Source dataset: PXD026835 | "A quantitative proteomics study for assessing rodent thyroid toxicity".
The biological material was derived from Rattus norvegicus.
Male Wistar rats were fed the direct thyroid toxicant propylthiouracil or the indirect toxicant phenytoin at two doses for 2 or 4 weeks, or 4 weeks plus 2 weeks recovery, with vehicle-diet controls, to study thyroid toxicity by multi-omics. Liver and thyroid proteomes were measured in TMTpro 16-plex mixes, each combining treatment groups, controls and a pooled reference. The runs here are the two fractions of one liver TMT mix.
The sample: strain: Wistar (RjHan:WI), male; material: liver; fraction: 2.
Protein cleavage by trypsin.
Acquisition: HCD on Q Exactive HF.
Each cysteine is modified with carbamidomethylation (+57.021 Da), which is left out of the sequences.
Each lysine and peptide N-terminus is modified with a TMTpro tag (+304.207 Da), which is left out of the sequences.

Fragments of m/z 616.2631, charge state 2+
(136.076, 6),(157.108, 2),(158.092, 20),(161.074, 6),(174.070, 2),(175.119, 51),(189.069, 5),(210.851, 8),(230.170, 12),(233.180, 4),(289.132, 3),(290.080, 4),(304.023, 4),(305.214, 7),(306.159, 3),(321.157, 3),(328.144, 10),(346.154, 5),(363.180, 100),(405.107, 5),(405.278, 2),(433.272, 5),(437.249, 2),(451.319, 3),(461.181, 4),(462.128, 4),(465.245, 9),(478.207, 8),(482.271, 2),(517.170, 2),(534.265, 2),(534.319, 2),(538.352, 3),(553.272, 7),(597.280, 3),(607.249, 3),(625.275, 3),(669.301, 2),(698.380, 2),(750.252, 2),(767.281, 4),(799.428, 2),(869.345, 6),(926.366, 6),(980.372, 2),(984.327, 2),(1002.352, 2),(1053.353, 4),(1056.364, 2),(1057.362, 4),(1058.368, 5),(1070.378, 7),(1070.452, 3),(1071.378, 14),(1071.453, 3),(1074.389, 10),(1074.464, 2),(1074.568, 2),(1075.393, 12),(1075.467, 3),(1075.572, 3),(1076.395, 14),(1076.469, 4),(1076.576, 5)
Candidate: CCEDGMR
Reliability: 99%
Modified residues: only the fixed ones
Molecular formula: C40[13C]7H79N13[15N]2O17S3
Monoisotopic mass: 1230.5116 Da
Bonds covered: 6 of 6
Residues whose order the peaks leave open: none
Peaks accounted for:
ion	m/z
y1+ +R	175.119
y2+ +M	306.159
y3+ +G	363.180
y4+ +D	478.207
y5+ +E	607.249
y6+ +C	767.281
b1+ +C	465.245
b2+ +C	625.275
b4+ +ED	869.345
b5+ +G	926.366
y1-H2O+	157.108
y1-NH3+	158.092
y2-NH3+	289.132
y3-NH3+	346.154
y4-NH3+	461.181
y6-NH3+	750.252
a1+	437.249
a2+	597.280
internal-GM-CO	161.074
internal-GM	189.069
internal-CE	290.080
internal-CED	405.107
internal-CEDG	462.128
cleaved tag	305.214